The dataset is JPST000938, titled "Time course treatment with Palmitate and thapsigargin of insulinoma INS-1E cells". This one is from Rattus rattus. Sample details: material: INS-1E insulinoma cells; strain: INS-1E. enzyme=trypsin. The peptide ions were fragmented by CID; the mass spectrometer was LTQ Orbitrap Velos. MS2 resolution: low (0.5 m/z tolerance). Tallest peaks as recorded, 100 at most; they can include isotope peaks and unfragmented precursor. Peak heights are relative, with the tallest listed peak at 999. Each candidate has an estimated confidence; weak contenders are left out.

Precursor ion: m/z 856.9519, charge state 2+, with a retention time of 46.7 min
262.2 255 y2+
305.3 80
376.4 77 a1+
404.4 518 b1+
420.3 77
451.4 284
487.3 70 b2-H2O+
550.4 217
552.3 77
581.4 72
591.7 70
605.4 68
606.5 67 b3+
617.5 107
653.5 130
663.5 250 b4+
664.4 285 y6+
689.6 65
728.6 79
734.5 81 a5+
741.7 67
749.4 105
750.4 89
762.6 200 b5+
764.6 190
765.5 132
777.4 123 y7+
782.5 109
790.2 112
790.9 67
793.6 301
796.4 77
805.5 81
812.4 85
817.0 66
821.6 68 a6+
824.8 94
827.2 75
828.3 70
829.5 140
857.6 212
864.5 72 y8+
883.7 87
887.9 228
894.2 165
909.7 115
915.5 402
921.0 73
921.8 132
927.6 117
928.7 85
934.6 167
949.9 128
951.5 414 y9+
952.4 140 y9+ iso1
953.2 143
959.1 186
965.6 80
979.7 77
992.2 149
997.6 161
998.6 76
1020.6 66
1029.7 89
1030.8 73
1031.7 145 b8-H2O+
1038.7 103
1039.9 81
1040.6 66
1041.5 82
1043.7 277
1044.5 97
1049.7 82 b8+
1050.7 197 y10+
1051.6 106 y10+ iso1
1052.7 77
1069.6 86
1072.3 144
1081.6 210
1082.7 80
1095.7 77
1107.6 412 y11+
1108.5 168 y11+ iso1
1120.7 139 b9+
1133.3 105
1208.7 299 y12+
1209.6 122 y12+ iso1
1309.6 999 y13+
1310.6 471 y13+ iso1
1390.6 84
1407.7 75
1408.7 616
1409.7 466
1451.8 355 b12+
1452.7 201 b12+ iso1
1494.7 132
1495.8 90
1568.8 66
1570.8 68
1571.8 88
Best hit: (+304.21)-VTTGVSSIASEDSR (prob. 0.99)
Error: -0.2 ppm
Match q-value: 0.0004
Protein match: Teneurin-2 (Tenm2, Q9R1K2)
Residues: 2581-2594
Stretches of unproven order: S10-D12, S13-R14